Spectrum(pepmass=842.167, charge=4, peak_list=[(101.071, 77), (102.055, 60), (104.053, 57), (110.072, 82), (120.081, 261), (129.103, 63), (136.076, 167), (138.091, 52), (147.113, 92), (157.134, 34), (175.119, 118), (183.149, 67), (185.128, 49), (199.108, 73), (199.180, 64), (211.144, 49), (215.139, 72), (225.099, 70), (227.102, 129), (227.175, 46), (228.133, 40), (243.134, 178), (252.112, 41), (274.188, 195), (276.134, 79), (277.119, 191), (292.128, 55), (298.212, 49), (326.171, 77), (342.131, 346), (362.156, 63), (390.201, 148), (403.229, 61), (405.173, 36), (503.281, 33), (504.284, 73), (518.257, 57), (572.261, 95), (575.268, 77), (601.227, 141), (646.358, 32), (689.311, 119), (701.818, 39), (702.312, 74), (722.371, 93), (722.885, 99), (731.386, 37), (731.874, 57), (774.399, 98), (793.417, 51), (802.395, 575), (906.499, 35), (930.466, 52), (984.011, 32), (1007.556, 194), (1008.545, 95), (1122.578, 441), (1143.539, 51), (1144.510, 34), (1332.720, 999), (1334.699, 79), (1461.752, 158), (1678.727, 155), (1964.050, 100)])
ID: SHHNVGGLPEDMQFELIEPLN[Deamidated]TLFKDEVR
Posterior probability: 99%
Alternative assignments: n/a
PTMs: deamidation on N21
Elemental formula: C149H229N39O48S
Theoretical neutral mass: 3364.6398 Da
Share of listed intensity explained: 84%
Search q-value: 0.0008
From protein: GMP synthase [glutamine-hydrolyzing] (guaA, P29727)
Neutral mass: 3364.639 Da
Assignments: 101.071 is Q immonium, 102.055 is E immonium, 104.053 is M immonium, 110.072 is H immonium, 120.081 is F immonium, 175.119 is y1, 183.149 is int(LP-CO), 199.108 is int(PE-CO), 199.180 is int(LI-CO), 211.144 is int(LP), 215.139 is int(TL), 225.099 is b2, 227.102 is int(PE), 227.175 is int(LI), 228.133 is int(GGL), 243.134 is int(EL), 274.188 is y2, 276.134 is int(QF), 277.119 is int(FE), 326.171 is int(PLN[Deamidated]), 342.131 is int(PED), 362.156 is b3, 390.201 is int(FEL), 403.229 is y3, 504.284 is y8(2+), 518.257 is y4, 572.261 is b11(2+), 575.268 is b5, 601.227 is int(PEDMQ), 646.358 is y5, 689.311 is b7, 701.818 is b13(2+), 722.371 is y12-H2O(2+), 731.386 is y12(2+), 774.399 is a8, 793.417 is y6, 802.395 is b8, 906.499 is y7, 1007.556 is y8, 1122.578 is y9, 1143.539 is b11, 1332.720 is y11, 1461.752 is y12, 1678.727 is b15, 1964.050 is y16

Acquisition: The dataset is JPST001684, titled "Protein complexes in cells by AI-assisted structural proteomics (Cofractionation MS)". Source species: Bacillus subtilis subsp. subtilis str. 168. Sample conditions: strain: 168. Cleaved with trypsin. Acquisition instrument: Q Exactive.